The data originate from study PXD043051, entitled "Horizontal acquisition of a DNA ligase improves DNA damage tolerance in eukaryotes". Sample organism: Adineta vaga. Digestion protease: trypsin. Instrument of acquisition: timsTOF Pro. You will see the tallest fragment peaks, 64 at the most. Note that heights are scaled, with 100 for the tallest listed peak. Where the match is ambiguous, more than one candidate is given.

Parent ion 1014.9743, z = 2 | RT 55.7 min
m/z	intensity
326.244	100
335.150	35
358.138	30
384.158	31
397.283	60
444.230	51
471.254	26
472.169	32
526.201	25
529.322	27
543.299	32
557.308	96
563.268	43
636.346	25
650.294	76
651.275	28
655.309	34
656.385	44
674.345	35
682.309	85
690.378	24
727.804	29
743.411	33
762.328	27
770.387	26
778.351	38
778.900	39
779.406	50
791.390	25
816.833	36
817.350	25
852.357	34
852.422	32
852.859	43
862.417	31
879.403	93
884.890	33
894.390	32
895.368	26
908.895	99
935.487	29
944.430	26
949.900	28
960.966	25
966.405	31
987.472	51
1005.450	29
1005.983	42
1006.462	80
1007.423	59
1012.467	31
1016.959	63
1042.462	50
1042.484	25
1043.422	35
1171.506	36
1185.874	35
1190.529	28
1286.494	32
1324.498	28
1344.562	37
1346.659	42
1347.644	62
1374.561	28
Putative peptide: LVIAC(cam)VSDEYTQSEVC(cam)R - 99%
Modifications: carbamidomethylation on C5 and carbamidomethylation on C16
Molecular formula: C84H137N23O31S2
Monoisotopic mass: 2027.9292 Da
Precursor error: +2.4 ppm
Share of listed intensity explained: 46%
Bonds covered: 13 of 16
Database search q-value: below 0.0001
Order not fixed by the main ion series: L1-V2, E14-V15, C16-R17
Assignments:
m/z 326.244: b3
m/z 908.895: y15++
m/z 557.308: b5
m/z 879.403: y7
m/z 1006.462: precursor-NH3++
m/z 650.294: y5
m/z 397.283: b4
m/z 987.472: b9
m/z 444.230: internal VIAC(cam)
m/z 1042.462: y8
m/z 656.385: b6
m/z 563.268: y4
m/z 852.859: y14++ iso1
m/z 1005.983: precursor-H2O++
m/z 778.351: y6
m/z 1171.506: y9
m/z 816.833: y13++
m/z 335.150: y2
m/z 852.357: y14++
m/z 743.411: b7
m/z 727.804: y12-H2O++
m/z 949.900: y16-NH3++